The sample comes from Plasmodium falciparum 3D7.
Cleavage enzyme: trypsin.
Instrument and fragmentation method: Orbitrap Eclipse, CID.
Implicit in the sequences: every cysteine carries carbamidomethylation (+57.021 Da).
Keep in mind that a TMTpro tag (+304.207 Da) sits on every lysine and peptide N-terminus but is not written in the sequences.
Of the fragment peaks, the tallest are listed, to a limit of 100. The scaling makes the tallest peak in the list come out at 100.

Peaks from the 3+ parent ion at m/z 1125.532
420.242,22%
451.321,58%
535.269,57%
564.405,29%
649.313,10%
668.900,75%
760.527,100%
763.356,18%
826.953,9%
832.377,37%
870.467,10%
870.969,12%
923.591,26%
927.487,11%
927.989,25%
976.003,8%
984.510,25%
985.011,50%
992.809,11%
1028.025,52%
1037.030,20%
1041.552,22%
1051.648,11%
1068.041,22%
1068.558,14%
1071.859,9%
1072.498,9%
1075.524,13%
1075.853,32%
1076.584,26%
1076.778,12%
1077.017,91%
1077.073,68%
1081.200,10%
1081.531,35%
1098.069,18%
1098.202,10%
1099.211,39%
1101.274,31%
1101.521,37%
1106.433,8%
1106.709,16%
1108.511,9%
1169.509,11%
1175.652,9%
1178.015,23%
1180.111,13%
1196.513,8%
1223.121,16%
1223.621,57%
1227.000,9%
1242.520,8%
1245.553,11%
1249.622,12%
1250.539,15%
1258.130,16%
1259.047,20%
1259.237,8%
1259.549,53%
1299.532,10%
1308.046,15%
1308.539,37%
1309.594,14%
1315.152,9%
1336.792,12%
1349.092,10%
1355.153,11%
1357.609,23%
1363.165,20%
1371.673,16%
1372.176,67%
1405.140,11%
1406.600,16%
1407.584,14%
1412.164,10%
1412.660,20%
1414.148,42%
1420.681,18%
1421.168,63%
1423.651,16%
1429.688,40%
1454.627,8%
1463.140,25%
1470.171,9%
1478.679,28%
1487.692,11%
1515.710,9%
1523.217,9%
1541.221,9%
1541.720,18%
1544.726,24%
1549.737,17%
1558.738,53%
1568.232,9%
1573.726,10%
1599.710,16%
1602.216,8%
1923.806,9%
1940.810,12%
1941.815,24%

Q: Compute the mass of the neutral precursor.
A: M = (m/z − 1.00728) × 3 = 3373.574 Da.

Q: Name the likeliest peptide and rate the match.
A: DDNNS(ph)SYNINNSSNDREQYPVLK
Match confidence: high, 85%
Lower-ranked matches: DDNNSS(ph)YNINNSSNDREQYPVLK, very low, 10%
These differ only in where the modification sits.

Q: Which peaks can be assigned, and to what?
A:
* 451.32 = y1 +K
* 564.41 = y2 +L
* 760.53 = y4 +PV
* 923.59 = y5 +Y
* 1051.65 = y6 +Q
* 1336.79 = y8 +RE
* 668.90 = y8^2+
* 826.95 = y11^2+ +SND
* 870.47 = y12^2+ +S
* 927.49 = y13^2+ +N
* 984.51 = y14^2+ +N
* 1098.07 = y16^2+ +NI
* 1223.12 = y18^2+ +SY
* 420.24 = b1 +D
* 535.27 = b2 +D
* 649.31 = b3 +N
* 763.36 = b4 +N
* 1407.58 = b9
* 1308.05 = b19^2+
* 976.00 = y14-NH3^2+
* 1371.67 = y21-H3PO4^2+
* 1412.16 = y21-NH3^2+
* 832.38 = b5-H3PO4
* 1196.51 = b8-H3PO4
* 1309.59 = b9-H3PO4
* 1423.65 = b10-H3PO4
* 1940.81 = b15-H3PO4
* 1259.05 = b19-H3PO4^2+
* 1299.53 = b19-NH3^2+
* 870.97 = y12^2+ M+1
* 927.99 = y13^2+ M+1
* 985.01 = y14^2+ M+1
* 1259.55 = b19-H3PO4^2+ M+1
* 1308.54 = b19^2+ M+1
* 1412.66 = y21-NH3^2+ M+1
* 1941.82 = b15-H3PO4 M+1

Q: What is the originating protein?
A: Gamma-tubulin complex component, putative (PF3D7_1443600, Q8IL35), residues 941 to 963.

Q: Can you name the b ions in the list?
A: b1, b2, b3, b4, b9 and b19.

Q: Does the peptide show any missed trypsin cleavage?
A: 1: after R16.

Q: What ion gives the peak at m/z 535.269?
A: At m/z 535.269 the ion is b2, which denotes the first 2 residues (DD), charge 1+.